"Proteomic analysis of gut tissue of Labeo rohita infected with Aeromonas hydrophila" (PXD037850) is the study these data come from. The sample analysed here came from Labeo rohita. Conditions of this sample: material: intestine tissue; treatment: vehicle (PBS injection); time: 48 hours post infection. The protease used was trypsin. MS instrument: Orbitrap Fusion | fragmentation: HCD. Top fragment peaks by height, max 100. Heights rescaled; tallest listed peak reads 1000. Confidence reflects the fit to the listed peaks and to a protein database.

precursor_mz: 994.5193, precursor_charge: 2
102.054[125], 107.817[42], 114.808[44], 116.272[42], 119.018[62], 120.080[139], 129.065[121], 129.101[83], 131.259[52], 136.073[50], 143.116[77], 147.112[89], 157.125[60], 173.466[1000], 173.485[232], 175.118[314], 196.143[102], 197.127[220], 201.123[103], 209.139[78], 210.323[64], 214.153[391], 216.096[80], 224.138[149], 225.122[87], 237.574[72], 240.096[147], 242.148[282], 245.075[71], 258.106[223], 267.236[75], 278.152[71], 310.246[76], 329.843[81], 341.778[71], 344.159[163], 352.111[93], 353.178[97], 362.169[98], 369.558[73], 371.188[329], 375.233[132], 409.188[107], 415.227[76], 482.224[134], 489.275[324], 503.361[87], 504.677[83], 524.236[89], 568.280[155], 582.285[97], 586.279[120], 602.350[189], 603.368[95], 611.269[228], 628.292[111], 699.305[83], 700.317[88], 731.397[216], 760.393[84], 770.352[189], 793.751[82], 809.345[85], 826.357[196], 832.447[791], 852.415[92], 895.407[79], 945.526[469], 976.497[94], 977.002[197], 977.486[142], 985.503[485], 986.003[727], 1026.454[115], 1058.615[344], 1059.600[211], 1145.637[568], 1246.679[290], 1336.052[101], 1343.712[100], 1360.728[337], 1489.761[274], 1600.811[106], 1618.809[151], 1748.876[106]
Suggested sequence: QLEQENTSLITEINSIR
Confidence: confident, 99%
Modified residues: none; Molecular formula: C83H142N24O32; Intensity explained: 58%; Bond coverage: 14 of 16; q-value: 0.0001; Neutral mass: 1987.024 Da; Order not fixed by the main ion series: Q1-L2, S15-I16
Peak assignments: imm E at 102.054, y1 at 175.118, internal SL at 201.123, a2 at 214.153, internal NT at 216.096, b2-H2O at 224.138, b2-NH3 at 225.122, internal EQ-H2O at 240.096, b2 at 242.148, internal EQ at 258.106, b3-H2O at 353.178, b3 at 371.188, y3 at 375.233, b4-NH3 at 482.224, y4 at 489.275, y5 at 602.350, b5-NH3 at 611.269, b5 at 628.292, y6 at 731.397, b7-NH3 at 826.357, y7 at 832.447, y8 at 945.526, precursor-H2O(2+) at 985.503, precursor-NH3(2+) at 986.003, b9-NH3 at 1026.454, y9 at 1058.615, y10 at 1145.637, y11 at 1246.679, y12-NH3 at 1343.712, y12 at 1360.728, y13 at 1489.761, y14-NH3 at 1600.811